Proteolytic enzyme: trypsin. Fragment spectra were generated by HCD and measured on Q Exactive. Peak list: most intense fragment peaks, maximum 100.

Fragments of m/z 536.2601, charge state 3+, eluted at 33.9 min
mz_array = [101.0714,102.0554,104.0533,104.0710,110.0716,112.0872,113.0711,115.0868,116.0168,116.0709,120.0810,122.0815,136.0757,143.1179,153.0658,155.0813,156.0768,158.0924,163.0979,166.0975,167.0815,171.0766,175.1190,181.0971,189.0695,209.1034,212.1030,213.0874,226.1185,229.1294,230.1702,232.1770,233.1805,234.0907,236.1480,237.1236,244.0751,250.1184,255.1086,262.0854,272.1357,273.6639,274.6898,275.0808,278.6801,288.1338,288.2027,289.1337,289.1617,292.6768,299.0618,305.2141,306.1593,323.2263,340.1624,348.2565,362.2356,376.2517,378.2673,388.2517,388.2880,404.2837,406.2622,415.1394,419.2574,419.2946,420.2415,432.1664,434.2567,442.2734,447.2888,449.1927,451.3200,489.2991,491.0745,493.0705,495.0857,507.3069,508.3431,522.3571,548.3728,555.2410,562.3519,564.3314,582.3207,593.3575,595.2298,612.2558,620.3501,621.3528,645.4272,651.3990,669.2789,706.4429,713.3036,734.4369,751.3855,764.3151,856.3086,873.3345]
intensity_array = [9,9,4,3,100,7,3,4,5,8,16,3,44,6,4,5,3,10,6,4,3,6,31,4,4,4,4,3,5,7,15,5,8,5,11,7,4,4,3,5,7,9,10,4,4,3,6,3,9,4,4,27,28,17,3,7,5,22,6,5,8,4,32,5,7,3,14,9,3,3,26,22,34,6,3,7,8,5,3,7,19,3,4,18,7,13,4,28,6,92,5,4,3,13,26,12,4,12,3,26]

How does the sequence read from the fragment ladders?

Precursor m/z = 536.2601, charge = 3+, neutral mass = 1605.758 Da.

y ladder (C-terminus first), start = water + proton (19.018):
y1 175.1190: +156.1012 = R
y2 289.1617: +114.0427 = N
y3 449.1927: +160.0310 = C(+57.02)
y4 612.2558: +163.0631 = Y
y5 713.3036: +101.0478 = T
y6 873.3345: +160.0309 = C(+57.02)
How far from the last y ion to MH+? 733.43 = a gap that this step does not resolve

b-ion ladder, read starting at the N-terminus, from a single proton (1.007):
b1 406.2622: +405.2549 = T with the terminal +304.21
b2 507.3069: +101.0447 = T
b3 564.3314: +57.0245 = G
b4 621.3528: +57.0214 = G
b5 734.4369: +113.0841 = L/I

The matched peptide is (+304.21)-TTGGIC(+57.02)TYC(+57.02)NR, calculated mass 1605.756 Da. The ladders do not distinguish L from I.

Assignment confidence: 99%
Assignments:
112.09  Imm-R-NH3
136.08  Imm-Y
158.09  y1-NH3
175.12  y1
272.14  y2-NH3
289.16  y2
305.21  tag ion
378.27  a1
406.26  b1
432.17  y3-NH3
449.19  y3
489.30  b2-H2O
507.31  b2
564.33  b3
593.36  a4
595.23  y4-NH3
612.26  y4
621.35  b4
706.44  a5
713.30  y5
734.44  b5
856.31  y6-NH3
873.33  y6